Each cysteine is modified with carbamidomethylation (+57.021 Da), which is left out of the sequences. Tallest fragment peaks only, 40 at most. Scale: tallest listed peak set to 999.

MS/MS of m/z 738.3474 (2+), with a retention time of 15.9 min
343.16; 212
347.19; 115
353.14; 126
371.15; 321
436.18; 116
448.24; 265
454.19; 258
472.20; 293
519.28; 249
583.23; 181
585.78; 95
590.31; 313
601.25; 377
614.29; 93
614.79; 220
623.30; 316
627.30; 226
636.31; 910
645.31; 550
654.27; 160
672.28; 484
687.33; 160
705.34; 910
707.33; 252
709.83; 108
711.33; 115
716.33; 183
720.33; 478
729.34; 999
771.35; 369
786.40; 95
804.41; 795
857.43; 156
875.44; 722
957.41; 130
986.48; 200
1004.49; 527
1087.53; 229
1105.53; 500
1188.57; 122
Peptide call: GETT[-18.0106]TEAVDAATAEK
Confidence in the match: 0.75
Other candidates: GET[-18.0106]TTEAVDAATAEK (confidence 0.10)
The site of the modification is ambiguous.
Protein's organism: Streptococcus sp.
Annotated peaks, assuming the first: [(343.16, "a4"), (347.19, "y3"), (353.14, "b4-H2O"), (371.15, "b4"), (448.24, "y4"), (454.19, "b5-H2O"), (472.20, "b5"), (519.28, "y5"), (583.23, "b6-H2O"), (585.78, "y12-H2O²⁺"), (590.31, "y6"), (601.25, "b6"), (636.31, "y13-H2O²⁺"), (645.31, "y13²⁺"), (654.27, "b7-H2O"), (672.28, "b7"), (687.33, "y7-H2O"), (705.34, "y7"), (709.83, "y14²⁺"), (729.34, "p-H2O²⁺"), (771.35, "b8"), (786.40, "y8-H2O"), (804.41, "y8"), (857.43, "y9-H2O"), (875.44, "y9"), (957.41, "b10"), (986.48, "y10-H2O"), (1004.49, "y10"), (1087.53, "y11-H2O"), (1105.53, "y11"), (1188.57, "y12")]

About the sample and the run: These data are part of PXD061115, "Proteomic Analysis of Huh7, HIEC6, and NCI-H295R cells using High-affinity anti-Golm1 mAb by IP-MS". Sample: Homo sapiens. The digesting enzyme was trypsin. Instrument = Bruker Daltonics timsTOF series.